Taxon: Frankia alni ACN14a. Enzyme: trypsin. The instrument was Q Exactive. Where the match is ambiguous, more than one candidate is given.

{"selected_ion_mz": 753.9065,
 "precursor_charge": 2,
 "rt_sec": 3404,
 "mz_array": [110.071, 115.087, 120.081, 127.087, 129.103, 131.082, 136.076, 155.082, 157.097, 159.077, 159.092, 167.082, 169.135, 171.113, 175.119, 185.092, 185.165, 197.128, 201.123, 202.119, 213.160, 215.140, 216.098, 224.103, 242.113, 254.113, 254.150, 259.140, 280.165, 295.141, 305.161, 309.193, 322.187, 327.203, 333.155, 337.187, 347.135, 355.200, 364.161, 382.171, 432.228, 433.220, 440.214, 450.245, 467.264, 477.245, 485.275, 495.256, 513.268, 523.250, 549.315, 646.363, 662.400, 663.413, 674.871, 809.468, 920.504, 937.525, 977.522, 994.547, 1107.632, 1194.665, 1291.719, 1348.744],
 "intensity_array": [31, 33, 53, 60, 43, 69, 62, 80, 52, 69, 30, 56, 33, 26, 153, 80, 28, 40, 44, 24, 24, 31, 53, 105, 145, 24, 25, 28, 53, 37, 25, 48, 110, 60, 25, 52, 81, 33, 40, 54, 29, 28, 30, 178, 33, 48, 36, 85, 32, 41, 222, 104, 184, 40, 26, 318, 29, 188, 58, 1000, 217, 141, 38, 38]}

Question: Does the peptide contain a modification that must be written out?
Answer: No reportable modification.

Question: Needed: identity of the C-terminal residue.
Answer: Arginine [R].

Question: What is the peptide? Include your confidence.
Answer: SAGPSLGQFIVQFR
Conf.: confident, 99%

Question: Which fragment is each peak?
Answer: 120.081 F immonium, 127.087 int GP-CO, 131.082 a2, 155.082 int GP, 157.097 int PS-CO, 159.077 b2, 167.082 int PS-H2O, 171.113 int LG, 175.119 y1, 185.092 int PS, 185.165 int IV-CO, 201.123 int SL, 213.160 int IV, 216.098 b3, 224.103 int GPS-H2O, 242.113 int GPS, 295.141 b4-H2O, 305.161 y2-NH3, 322.187 y2, 333.155 int GQF, 355.200 int GPSL, 382.171 b5-H2O, 433.220 y3-NH3, 450.245 y3, 485.275 a6, 495.256 b6-H2O, 513.268 b6, 549.315 y4, 646.363 y11(2+), 662.400 y5, 674.871 y12(2+), 809.468 y6, 920.504 y7-NH3, 937.525 y7, 977.522 y8-NH3, 994.547 y8, 1107.632 y9, 1194.665 y10, 1291.719 y11, 1348.744 y12

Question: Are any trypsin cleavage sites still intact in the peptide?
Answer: It has none.